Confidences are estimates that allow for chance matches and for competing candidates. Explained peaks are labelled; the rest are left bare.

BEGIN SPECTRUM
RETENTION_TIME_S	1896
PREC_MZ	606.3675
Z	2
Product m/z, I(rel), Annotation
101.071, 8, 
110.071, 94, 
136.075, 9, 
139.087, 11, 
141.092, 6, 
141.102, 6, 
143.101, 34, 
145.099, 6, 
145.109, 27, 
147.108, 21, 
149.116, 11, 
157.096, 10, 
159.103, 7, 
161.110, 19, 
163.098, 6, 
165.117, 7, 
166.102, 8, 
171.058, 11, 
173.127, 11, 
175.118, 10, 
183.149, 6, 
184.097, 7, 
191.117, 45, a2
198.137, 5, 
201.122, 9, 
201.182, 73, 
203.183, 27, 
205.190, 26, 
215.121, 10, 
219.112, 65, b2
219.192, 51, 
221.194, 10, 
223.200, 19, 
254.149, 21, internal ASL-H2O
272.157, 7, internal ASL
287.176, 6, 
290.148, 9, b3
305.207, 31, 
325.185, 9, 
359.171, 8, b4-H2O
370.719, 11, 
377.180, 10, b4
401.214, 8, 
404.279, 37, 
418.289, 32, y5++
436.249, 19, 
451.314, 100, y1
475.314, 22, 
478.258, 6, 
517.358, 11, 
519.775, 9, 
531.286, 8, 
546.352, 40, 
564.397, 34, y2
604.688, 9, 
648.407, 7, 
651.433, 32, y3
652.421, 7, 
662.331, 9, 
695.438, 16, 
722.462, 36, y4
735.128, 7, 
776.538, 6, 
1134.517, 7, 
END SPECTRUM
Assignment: FAASLASLK(+304.21)
P(correct): 99%
Mods: an iTRAQ 8-plex tag on K9; Mass error: -2.0 ppm; Explained intensity: 32%; Backbone bonds with an ion: 7 of 8; Organism: Ctenopharyngodon idella; Observed mass: 1210.720 Da; Residues the ladder does not order: F1-A2

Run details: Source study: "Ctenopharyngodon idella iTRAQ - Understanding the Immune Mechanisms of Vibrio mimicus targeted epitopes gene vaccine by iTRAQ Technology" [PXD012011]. This one is from Ctenopharyngodon idella. The digestion used trypsin. Instrument for these spectra: Q Exactive.